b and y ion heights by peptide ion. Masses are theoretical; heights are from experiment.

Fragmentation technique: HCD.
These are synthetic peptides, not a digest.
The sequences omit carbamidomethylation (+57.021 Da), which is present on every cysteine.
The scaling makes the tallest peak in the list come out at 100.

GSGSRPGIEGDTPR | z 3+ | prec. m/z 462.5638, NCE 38
136.589  1% = y2²⁺
145.061  28% = b2
175.119  36% = y1
271.638  1% = b6²⁺
272.172  47% = y2
300.148  1% = b7²⁺
373.219  88% = y3
445.215  10% = b5
471.238  10% = y9²⁺
488.246  11% = y4
542.268  19% = b6
545.268  73% = y5
549.289  7% = y10²⁺
592.805  18% = y11²⁺
599.290  31% = b7
621.315  100% = y12²⁺
664.831  3% = y13²⁺
674.310  45% = y6
712.374  9% = b8
787.394  1% = y7
841.416  1% = b9
844.416  8% = y8
898.438  2% = b10
941.469  33% = y9

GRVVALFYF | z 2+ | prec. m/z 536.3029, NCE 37
166.086  43% = y1
214.130  4% = b2
313.198  1% = b3
329.150  21% = y2
412.267  4% = b4
483.304  23% = b5
596.388  87% = b6
743.456  100% = b7
906.520  12% = b8

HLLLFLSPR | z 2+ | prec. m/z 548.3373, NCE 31
175.119  3% = y1
251.150  60% = b2
272.172  1% = y2
359.204  4% = y3
364.234  11% = b3
461.281  1% = b8²⁺
472.288  6% = y4
477.318  4% = b4
619.356  19% = y5
624.387  3% = b5
732.440  29% = y6
737.471  1% = b6
845.524  100% = y7
958.608  32% = y8

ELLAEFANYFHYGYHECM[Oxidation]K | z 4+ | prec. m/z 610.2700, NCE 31
147.113  16% = y1
243.134  80% = b2
294.148  7% = y2
356.218  7% = b3
360.644  7% = y5²⁺
454.179  23% = y3
470.686  5% = y7²⁺
552.218  7% = y8²⁺
555.559  17% = y12³⁺
579.238  23% = y13³⁺
583.221  19% = y4
620.747  55% = y9²⁺
628.261  42% = y14³⁺
694.282  46% = y10²⁺
694.954  14% = y16³⁺
720.280  18% = y5
775.813  50% = y11²⁺
832.835  82% = y12²⁺
868.353  100% = y13²⁺
940.365  26% = y7
941.887  98% = y14²⁺
1006.409  30% = y15²⁺
1041.927  21% = y16²⁺
1103.428  30% = y8
1240.487  6% = y9

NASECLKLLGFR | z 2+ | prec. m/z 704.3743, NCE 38
175.119  38% = y1
186.087  68% = b2
273.119  10% = b3
322.187  9% = y2
367.240  4% = y6²⁺
379.209  59% = y3
402.162  7% = b4
423.782  2% = y7²⁺
492.293  64% = y4
503.797  19% = y8²⁺
562.193  4% = b5
568.318  7% = y9²⁺
605.377  100% = y5
611.834  22% = y10²⁺
617.318  1% = b11²⁺
647.353  10% = y11²⁺
675.277  2% = b6
733.472  87% = y6
846.556  46% = y7
916.456  3% = b8
1006.587  55% = y8
1029.540  1% = b9
1135.629  31% = y9
1222.661  47% = y10
1293.698  3% = y11

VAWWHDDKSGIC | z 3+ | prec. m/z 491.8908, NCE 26
171.113  27% = b2
179.048  41% = y1
466.201  31% = y8²⁺
559.240  41% = y9²⁺
563.259  19% = b9²⁺
652.280  63% = y10²⁺
687.798  100% = y11²⁺
794.335  24% = y7
931.394  38% = y8

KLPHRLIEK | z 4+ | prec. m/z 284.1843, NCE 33
147.113  100% = y1
238.653  39% = b4²⁺
276.155  39% = y2
298.184  30% = y7³⁺
329.716  12% = y5²⁺
389.239  28% = y3
398.245  87% = y6²⁺
446.772  43% = y7²⁺
502.324  10% = y4
503.314  23% = y8²⁺
658.425  35% = y5
795.484  61% = y6

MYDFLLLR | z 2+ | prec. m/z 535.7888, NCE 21
175.119  7% = y1
288.203  8% = y2
295.111  39% = b2
401.287  17% = y3
410.138  21% = b3
470.269  5% = y7²⁺
514.371  18% = y4
557.206  5% = b4
661.440  24% = y5
670.291  5% = b5
776.466  100% = y6
783.375  5% = b6
939.530  39% = y7

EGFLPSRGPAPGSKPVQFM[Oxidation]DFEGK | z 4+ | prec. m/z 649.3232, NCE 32
147.113  6% = y1
187.071  15% = b2
204.134  21% = y2
333.177  3% = y3
334.140  20% = b3
371.657  1% = y6²⁺
445.192  1% = y7²⁺
447.224  1% = b4
480.245  10% = y4
528.257  9% = y14³⁺
569.306  1% = b17³⁺
595.272  4% = y5
607.282  18% = y10²⁺
655.328  2% = y18³⁺
671.329  3% = y11²⁺
684.339  4% = y19³⁺
714.845  1% = y12²⁺
716.690  100% = y20³⁺
742.308  3% = y6
743.356  4% = y13²⁺
754.384  8% = y21³⁺
754.705  14% = b21³⁺
787.410  1% = b7
791.882  15% = y14²⁺
803.407  5% = y22³⁺
822.414  2% = y23³⁺
827.401  4% = y15²⁺
844.431  1% = b8
875.927  1% = y16²⁺
889.376  8% = y7
904.438  2% = y17²⁺
941.484  3% = b9
1012.521  2% = b10
1017.435  7% = y8
1074.531  1% = y20²⁺
1116.503  2% = y9
1213.556  18% = y10

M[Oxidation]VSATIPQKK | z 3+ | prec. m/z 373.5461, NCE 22
147.113  14% = y1
247.111  9% = b2
250.663  73% = y4²⁺
275.208  8% = y2
307.205  5% = y5²⁺
334.143  3% = b3
357.729  8% = y6²⁺
393.248  6% = y7²⁺
403.266  5% = y3
405.180  3% = b4
436.764  35% = y8²⁺
486.298  7% = y9²⁺
500.319  100% = y4
506.228  21% = b5
613.403  2% = y5
619.312  1% = b6
714.451  3% = y6
785.488  1% = y7
872.520  1% = y8